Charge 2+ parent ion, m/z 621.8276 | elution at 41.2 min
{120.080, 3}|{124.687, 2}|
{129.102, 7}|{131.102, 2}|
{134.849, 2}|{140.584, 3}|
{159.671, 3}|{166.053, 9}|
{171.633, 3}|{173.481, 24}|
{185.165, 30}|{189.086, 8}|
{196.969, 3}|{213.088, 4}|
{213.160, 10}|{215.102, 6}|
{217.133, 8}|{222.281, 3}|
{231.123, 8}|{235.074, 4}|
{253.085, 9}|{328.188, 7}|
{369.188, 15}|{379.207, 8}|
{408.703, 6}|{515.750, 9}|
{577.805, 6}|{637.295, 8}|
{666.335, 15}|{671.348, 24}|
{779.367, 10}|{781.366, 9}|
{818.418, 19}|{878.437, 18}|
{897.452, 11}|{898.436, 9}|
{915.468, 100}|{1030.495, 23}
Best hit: IVDPFSSKHNV (near certain)
Modifications: none
Chemical formula: C56H87N15O17
Monoisotopic mass: 1241.6404 Da
Error: +0.2 ppm
Matched intensity: 60%
Cleavages seen: 5 of 10
Source protein: Structural maintenance of chromosomes protein 3 (SMC3, Q9UQE7)
Position in protein: 19-29
Precursor neutral mass: 1241.641 Da
Interpreted peaks:
{120.080, 3} imm. F|{124.687, 2} ?|
{129.102, 7} ?|{131.102, 2} ?|
{134.849, 2} ?|{140.584, 3} ?|
{159.671, 3} ?|{166.053, 9} ?|
{171.633, 3} ?|{173.481, 24} ?|
{185.165, 30} a2|{189.086, 8} ?|
{196.969, 3} ?|{213.088, 4} int. DP|
{213.160, 10} b2|{215.102, 6} y2-NH3|
{217.133, 8} ?|{222.281, 3} ?|
{231.123, 8} ?|{235.074, 4} ?|
{253.085, 9} ?|{328.188, 7} b3|
{369.188, 15} y3|{379.207, 8} ?|
{408.703, 6} ?|{515.750, 9} y9++|
{577.805, 6} ?|{637.295, 8} ?|
{666.335, 15} ?|{671.348, 24} y6|
{779.367, 10} ?|{781.366, 9} ?|
{818.418, 19} y7|{878.437, 18} ?|
{897.452, 11} y8-H2O|{898.436, 9} y8-NH3|
{915.468, 100} y8|{1030.495, 23} y9

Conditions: The sample was sourced from Homo sapiens. The sample: run type: fraction series; strain: SK-N-MC expressing HLA-A*02:01; material: cells; health: Ewing sarcoma; treatment: untreated; extract: HLA class I peptides (bb7.2 immunoprecipitation); fraction: 9. The peptides under study were measured in the absence of a protease digestion step. Acquisition was done on Orbitrap Fusion.